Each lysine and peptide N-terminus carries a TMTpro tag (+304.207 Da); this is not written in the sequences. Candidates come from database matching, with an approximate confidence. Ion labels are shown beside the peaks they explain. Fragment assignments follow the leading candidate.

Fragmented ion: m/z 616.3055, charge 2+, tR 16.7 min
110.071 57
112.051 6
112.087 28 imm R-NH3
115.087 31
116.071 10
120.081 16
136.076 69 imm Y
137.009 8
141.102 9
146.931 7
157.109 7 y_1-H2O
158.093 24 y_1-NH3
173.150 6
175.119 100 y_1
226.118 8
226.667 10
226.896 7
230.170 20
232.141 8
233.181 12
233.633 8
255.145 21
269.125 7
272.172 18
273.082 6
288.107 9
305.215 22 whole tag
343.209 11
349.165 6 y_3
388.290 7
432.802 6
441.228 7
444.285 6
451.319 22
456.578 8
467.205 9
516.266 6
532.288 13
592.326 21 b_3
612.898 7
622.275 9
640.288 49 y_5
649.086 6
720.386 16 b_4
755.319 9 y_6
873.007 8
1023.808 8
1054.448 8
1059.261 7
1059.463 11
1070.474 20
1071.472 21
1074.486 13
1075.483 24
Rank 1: ATDQYCAR
Posterior probability: 98%
Mods: only the fixed ones
Molecular formula: C45[13C]7H83N13[15N]2O17S
Calculated monoisotopic mass: 1230.5988 Da
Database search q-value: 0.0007
Protein's organism: Homo sapiens
Precursor neutral mass: 1230.596 Da
Residues whose order the peaks leave open: A1-T2, C6-A7

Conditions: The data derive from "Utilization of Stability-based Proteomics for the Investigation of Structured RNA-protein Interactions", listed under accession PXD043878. Organism of origin: Homo sapiens. Sample conditions: strain: LNCaP; material: nuclear lysate. Digestion enzyme: trypsin. Setup: Orbitrap Exploris 480, HCD.